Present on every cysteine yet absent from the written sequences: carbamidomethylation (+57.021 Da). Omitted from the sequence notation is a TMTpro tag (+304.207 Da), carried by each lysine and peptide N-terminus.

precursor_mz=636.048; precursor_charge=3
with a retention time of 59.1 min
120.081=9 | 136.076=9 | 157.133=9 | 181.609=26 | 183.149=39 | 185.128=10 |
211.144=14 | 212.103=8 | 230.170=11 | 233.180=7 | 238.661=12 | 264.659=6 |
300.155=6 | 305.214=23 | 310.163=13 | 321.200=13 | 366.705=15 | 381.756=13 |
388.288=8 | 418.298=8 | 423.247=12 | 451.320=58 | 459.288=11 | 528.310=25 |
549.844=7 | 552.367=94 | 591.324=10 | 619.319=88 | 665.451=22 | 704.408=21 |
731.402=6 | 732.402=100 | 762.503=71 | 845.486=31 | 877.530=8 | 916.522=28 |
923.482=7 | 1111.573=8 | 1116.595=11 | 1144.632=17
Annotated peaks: 732.402 -> b4; 552.367 -> y2; 619.319 -> b3; 762.503 -> y4; 451.320 -> y1; 183.149 -> PI-CO internal; 845.486 -> b5; 916.522 -> b6; 305.214 -> whole tag; 665.451 -> y3; 704.408 -> a4; 1144.632 -> b8; 211.144 -> PI internal; 381.756 -> y4++; 459.288 -> b2; 185.128 -> IA internal; 591.324 -> a3; 157.133 -> IA-CO internal; 877.530 -> y5; 300.155 -> ALD internal
Match: PGCIIALDPITK, very strong
Molecular formula: C74[13C]14H150N16[15N]4O23S; Bond coverage: 10 of 11; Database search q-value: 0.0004; From protein: DmX-like protein 1 (DMXL1, Q9Y485); Species: Homo sapiens; Order not fixed by the main ion series: P1-G2

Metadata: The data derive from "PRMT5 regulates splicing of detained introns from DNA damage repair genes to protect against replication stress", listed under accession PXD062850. The sample derives from Homo sapiens. The sample: material: Merkel cell carcinoma cells. Digestion: trypsin. Instrument used: Orbitrap Eclipse. Fragmentation used: HCD.